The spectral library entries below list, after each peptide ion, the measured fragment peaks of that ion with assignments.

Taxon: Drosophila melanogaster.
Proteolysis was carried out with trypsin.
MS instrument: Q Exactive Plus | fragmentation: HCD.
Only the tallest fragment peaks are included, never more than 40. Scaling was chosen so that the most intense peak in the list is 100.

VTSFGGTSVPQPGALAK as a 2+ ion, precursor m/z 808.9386
120.081 20 F immonium
129.102 8 y1-H2O
147.113 5 y1
157.097 9
173.129 8 a2
175.119 9
183.113 6 b2-H2O
185.092 10
201.124 10 b2
207.113 7
218.150 7 y2
226.119 5 int. PQ
252.134 6
270.145 22 b3-H2O
331.234 5 y3
332.161 8
417.213 6 b4-H2O
530.226 5
548.236 6
556.346 50 y6
719.336 5 b8-H2O
723.342 11
781.457 100 y8
791.383 6
799.907 9
800.402 10
801.897 7
818.406 9 b9-H2O
852.383 8
880.525 10 y9
939.417 20
967.557 20 y10
1068.605 7 y11
1070.458 17
1125.626 15 y12
1161.582 8
1182.649 25 y13
1199.499 9
1286.530 14
1433.599 7
How sure: 99%

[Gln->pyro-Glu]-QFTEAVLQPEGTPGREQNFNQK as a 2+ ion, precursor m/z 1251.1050
177.974 5
242.150 5 int. LQ
275.171 5 y2
302.135 11 int. TEA
360.155 7 b3
389.214 8 y3
471.188 11 b4-H2O
489.198 23 b4
536.283 5 y4
542.224 13 b5-H2O
560.235 87 b5
631.308 8 a6
650.328 5 y5
659.304 85 b6
772.387 24 b7
778.385 4 y6
801.387 22 y14^2+
856.410 4 y15-H2O^2+
856.905 7 y15-NH3^2+
865.415 8 y15^2+
921.957 17 y16^2+
971.990 5
1002.514 5
1007.012 10 y18^2+
1200.580 5 y10-NH3
1217.603 24 y10
1229.094 6
1242.103 15 parent-H2O^2+
1242.598 31 parent-NH3^2+
1375.672 15 y12
1455.661 7
1541.804 5
1583.743 6 y14-H2O
1584.747 17 y14-NH3
1601.767 100 y14
1712.800 10 y15-NH3
1729.824 16 y15
1787.928 21
1842.912 15 y16
2227.046 6 b20
How sure: 99%

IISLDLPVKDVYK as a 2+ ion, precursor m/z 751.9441
110.072 12
120.081 32
129.102 49 y1-H2O
130.086 14 y1-NH3
136.076 24 Y immonium
147.113 30 y1
173.129 11 int. IS-CO
175.087 15
175.119 17
199.181 100 a2
201.124 16 int. IS
202.082 26
227.176 49 b2
259.181 13
296.197 15 b3-H2O
302.098 8
306.161 7
310.176 15 y2
314.208 25 b3
315.166 10
316.150 21 int. SLD
342.202 7 int. LDL
409.245 10 y3
429.235 13 int. ISLD
524.309 8 b5-H2O
542.320 16 b5
595.345 8 y10^2+
638.862 52 y11^2+
695.404 14 y12^2+
702.385 12 int. PVKDVY
830.481 8 y7-H2O
848.488 60 y7
961.571 22 y8
967.549 7
1061.011 11
1064.524 10
1076.601 28 y9
1167.456 9
1189.684 9 y10
1276.717 60 y11
How sure: 99%